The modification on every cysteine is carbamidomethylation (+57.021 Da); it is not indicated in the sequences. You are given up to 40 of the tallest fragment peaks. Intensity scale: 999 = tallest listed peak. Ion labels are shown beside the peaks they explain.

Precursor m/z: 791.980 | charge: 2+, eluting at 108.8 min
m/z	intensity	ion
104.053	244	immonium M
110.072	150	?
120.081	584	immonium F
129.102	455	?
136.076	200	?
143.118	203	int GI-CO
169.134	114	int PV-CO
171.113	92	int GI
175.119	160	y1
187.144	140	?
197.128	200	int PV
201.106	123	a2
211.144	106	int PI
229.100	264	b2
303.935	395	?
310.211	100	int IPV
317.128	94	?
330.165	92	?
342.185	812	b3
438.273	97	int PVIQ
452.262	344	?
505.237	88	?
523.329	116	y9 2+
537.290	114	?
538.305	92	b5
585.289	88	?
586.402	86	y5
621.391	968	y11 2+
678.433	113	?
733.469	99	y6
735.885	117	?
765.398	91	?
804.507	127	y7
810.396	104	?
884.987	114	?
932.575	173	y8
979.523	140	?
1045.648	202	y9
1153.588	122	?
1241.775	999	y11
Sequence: MPIPVIQAFGILKR
Posterior probability: 0.99
Protein: Fumarate hydratase, mitochondrial (Fh, P97807) | Taxon: Mus musculus | Observed mass: 1581.945 Da

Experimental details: Organism(s): Mus musculus. Sample details: genotype: wild type; health: healthy. Proteolytic enzyme: trypsin. Fragment spectra were generated by HCD and measured on Q Exactive HF-X.